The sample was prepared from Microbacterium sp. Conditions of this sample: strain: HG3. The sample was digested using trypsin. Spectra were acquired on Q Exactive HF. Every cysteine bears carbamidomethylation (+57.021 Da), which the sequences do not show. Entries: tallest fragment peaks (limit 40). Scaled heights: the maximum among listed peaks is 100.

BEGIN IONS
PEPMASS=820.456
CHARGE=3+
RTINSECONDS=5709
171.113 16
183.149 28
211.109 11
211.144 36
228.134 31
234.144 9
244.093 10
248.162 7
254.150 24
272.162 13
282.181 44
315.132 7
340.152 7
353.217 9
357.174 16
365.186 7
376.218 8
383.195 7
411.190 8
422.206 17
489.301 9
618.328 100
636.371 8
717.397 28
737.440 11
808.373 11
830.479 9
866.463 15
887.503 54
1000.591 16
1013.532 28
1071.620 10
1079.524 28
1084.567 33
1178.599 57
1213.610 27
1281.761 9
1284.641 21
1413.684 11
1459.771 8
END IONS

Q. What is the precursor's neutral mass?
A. It is 2458.346 Da, since (m/z − 1.00728) × 3 gives that value.

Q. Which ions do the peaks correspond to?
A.
- y2 +SK, 234.144
- y3 +M, 365.186
- y4 +G, 422.206
- y6 +PV, 618.328
- y7 +V, 717.397
- y8 +I, 830.479
- y9 +G, 887.503
- y10 +L, 1000.591
- y11 +A, 1071.620
- y13 +PL, 1281.761
- b2 +VA, 171.113
- b3 +T, 272.162
- b10, 1079.524
- b11 +V, 1178.599
- b14 +PLA, 1459.771
- b3-18, 254.150
- b4-18, 353.217
- internal-PL-28, 183.149
- internal-PL, 211.144
- internal-PLA, 282.181

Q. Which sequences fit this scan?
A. VATVAWANHEVPLALGIVPVGMSK
Posterior probability: 99%
Could also be: none close

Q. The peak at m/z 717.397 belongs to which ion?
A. The ion observed at m/z 717.397 is y7. It represents the last 7 residues (VPVGMSK), charge 1+.

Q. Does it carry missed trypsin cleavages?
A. The peptide contains none.

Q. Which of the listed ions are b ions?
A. b2, b3, b10, b11 and b14.

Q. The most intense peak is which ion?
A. The identity of the m/z 618.328 peak is y6: the last 6 residues (PVGMSK), charge 1+.